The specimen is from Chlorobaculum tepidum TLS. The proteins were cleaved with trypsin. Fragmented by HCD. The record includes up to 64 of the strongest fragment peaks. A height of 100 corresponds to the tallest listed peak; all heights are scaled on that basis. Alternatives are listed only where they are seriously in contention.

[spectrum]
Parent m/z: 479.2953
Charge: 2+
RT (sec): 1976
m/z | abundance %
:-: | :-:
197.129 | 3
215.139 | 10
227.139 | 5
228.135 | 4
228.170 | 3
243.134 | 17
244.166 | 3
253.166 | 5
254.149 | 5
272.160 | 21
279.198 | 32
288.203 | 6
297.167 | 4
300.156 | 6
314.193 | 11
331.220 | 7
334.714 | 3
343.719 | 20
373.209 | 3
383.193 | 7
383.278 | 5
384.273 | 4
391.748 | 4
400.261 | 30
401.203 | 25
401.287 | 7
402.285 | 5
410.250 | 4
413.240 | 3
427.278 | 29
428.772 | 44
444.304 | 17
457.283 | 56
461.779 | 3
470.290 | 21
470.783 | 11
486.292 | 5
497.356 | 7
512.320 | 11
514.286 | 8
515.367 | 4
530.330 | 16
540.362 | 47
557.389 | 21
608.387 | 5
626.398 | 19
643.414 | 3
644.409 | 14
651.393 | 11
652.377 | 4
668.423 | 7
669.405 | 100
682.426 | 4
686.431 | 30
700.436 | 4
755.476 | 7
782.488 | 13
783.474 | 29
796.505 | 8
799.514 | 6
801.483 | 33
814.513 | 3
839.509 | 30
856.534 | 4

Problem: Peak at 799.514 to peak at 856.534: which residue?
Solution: The spacing of 57.020 matches glycine (G), whose residue mass is 57.021.

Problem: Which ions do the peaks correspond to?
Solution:
- y2 +RR, 331.220
- y3 +I, 444.304
- y4 +I, 557.389
- y4++, 279.198
- y5 +E, 686.431
- y5++, 343.719
- y6 +I, 799.514
- y6++, 400.261
- y7 +G, 856.534
- y7++, 428.772
- b3 +TGI, 272.160
- b4 +E, 401.203
- b5 +I, 514.286
- b7 +IR, 783.474
- y2-NH3, 314.193
- y3-NH3, 427.278
- y4-NH3, 540.362
- y5-H2O, 668.423
- y5-NH3, 669.405
- y5-H2O++, 334.714
- y6-NH3, 782.488
- y6-NH3++, 391.748
- y7-NH3, 839.509
- b3-H2O, 254.149
- b4-H2O, 383.193
- a3, 244.166
- a4, 373.209
- a5, 486.292
- a7, 755.476
- precursor-H2O++, 470.290
- precursor-NH3++, 470.783
- internal-IE-CO, 215.139
- internal-IE, 243.134
- internal-GIE, 300.156
- internal-IIR, 383.278
- internal-GIEI, 413.240
- internal-EIIR, 512.320

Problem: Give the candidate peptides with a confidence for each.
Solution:
* TGIEIIRR (prob. 0.99)

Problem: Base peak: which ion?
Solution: The peak at m/z 669.405 is assigned to y5-NH3, which represents the last 5 residues (EIIRR), charge 1+ after loss of ammonia.

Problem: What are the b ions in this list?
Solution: b3, b4, b5 and b7.